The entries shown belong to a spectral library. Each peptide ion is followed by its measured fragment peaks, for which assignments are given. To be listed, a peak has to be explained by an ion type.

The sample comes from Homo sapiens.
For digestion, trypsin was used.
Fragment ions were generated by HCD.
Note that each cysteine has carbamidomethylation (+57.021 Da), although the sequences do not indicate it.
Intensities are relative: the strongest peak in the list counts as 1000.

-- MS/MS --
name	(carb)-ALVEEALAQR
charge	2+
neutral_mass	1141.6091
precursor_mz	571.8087
mz	RA	assignment
157.133	54	internal AL-CO
175.118	158	y1
185.128	76	internal AL
185.164	77	internal LV-CO
200.138	123	a2
201.123	78	internal VE-CO
213.159	51	internal LV
228.133	801	b2
229.117	91	internal VE
259.091	35	internal EE
286.149	54	y2-NH3
299.206	58	a3
303.176	100	y2
327.201	259	b3
330.128	45	internal EEA
357.185	44	y3-NH3
358.156	39	internal VEE
374.213	269	y3
456.243	90	b4
487.297	204	y4
558.333	316	y5
585.285	71	b5
656.325	38	b6
669.365	38	y6-H2O
687.375	473	y6
798.405	94	y7-H2O
816.417	1000	y7
915.484	393	y8
1028.571	52	y9
ID confidence: very strong, 99%